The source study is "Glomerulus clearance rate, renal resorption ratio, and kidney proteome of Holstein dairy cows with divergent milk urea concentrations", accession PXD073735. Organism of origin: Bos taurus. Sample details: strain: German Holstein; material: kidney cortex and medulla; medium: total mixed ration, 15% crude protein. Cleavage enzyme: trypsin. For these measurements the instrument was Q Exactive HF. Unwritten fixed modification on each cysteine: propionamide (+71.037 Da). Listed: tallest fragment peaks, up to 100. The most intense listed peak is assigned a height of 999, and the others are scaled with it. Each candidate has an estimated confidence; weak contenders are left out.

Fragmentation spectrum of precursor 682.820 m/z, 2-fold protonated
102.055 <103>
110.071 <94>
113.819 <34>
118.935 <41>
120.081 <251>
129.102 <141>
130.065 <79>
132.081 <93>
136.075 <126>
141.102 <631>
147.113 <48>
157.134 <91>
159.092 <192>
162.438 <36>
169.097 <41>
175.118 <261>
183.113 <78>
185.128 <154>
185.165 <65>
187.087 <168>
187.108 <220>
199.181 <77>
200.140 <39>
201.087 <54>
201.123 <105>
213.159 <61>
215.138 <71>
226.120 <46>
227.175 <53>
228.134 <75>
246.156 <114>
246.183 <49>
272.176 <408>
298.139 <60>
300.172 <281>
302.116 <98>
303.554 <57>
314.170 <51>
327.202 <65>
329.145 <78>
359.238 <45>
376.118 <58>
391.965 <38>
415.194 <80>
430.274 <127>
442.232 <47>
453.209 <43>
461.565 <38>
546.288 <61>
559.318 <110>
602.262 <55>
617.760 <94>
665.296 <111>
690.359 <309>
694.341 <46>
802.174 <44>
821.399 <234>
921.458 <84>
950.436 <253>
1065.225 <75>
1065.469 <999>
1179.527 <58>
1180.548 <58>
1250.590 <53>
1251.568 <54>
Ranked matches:
1. LWDEMMEAIAR	0.99
Elemental formula: C59H93N15O18S2; Cleavages seen: 9 of 10; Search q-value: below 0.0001; Source protein: TRPM8 channel-associated factor 2 (TCAF2, A6QLU7); Position in protein: 689-699; Taxon: Bos taurus; Neutral mass: 1363.625 Da
Marked peaks: 1065.469 is y9, 272.176 is a2, 690.359 is y6, 300.172 is b2, 175.118 is y1, 950.436 is y8, 821.399 is y7, 159.092 is imm W, 185.128 is internal-AI, 430.274 is y4, 246.156 is y2, 559.318 is y5, 102.055 is imm E, 302.116 is internal-WD, 617.760 is y10-NH3++, 157.134 is internal-AI-CO, 415.194 is b3, 376.118 is internal-DEM, 201.087 is internal-EA, 314.170 is internal-EAI, 359.238 is y3